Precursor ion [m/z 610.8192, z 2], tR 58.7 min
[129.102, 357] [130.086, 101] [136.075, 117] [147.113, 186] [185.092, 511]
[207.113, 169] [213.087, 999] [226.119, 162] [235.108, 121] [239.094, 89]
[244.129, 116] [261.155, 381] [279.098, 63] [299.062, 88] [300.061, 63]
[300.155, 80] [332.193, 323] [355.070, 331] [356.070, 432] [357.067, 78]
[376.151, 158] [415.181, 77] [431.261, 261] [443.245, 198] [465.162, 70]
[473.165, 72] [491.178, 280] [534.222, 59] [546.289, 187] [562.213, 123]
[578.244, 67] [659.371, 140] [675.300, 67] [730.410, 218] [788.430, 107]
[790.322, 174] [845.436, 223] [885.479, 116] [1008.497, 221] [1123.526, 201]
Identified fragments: y1-H2O 129.102 | y1-NH3 130.086 | y1 147.113 | a2 207.113 | b2 235.108 | y2-NH3 244.129 | y2 261.155 | y8++ 443.245 | y7 788.430 | y8 885.479
Suggested sequence: SFTPPSPFVNK [secure, 99%]
Modifications: none; Elemental formula: C58H85N13O16; Precursor error: +0.1 ppm; Bond coverage: 5 of 10; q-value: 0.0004; Source protein: Ubinuclein-1 (Ubn1, Q4G0F8); Position in protein: 816-826; Protein's organism: Mus musculus

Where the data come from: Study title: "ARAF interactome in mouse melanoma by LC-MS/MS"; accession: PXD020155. Organism of origin: Mus musculus. NP40 lysis; anti-ARAF immunoprecipitation with protein-A magnetic beads; on-bead trypsin/LysC digestion; C18 StageTip desalting; nanoLC on a 50 cm C18 column; Q Exactive HF-X, data-dependent top-20 HCD, label-free. Recorded for this sample: strain: NRAS-mutated mouse melanoma cells; material: cultured melanoma cells; medium: HAM F-12 with 10% fetal bovine serum; extract: anti-ARAF immunoprecipitation, on-bead tryptic digest. Cleaved with trypsin. Instrument and fragmentation method: Q Exactive HF-X, HCD.